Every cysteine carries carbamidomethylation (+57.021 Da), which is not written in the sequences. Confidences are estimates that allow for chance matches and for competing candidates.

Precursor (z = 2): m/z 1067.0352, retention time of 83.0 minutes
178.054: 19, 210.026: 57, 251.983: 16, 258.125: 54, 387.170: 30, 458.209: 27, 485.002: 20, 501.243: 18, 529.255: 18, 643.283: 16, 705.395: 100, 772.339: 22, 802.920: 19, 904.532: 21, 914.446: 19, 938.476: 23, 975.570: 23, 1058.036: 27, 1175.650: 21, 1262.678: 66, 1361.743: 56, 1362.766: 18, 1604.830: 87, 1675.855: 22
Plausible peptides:
  AWEAAGGEVSAEAAKPAAATFK: 0.99
Calculated mass: 2132.0538 Da
Mass error: +0.9 ppm
Explained intensity: 77%
Precursor neutral mass: 2132.056 Da
Peak labels: 705.395 is y7, 904.532 is y9 +AK, 975.570 is y10 +A, 1175.650 is y12 +AE, 1262.678 is y13 +S, 1361.743 is y14 +V, 1604.830 is y17 +GGE, 802.920 is y17^2, 1675.855 is y18 +A, 938.476 is y20^2 +EA, 258.125 is b2 +AW, 387.170 is b3 +E, 458.209 is b4 +A, 643.283 is b7 +AGG, 772.339 is b8 +E, 1058.036 is precursor-H2O^2

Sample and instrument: Enzyme used for proteolysis: trypsin. MS/MS acquired on Q Exactive.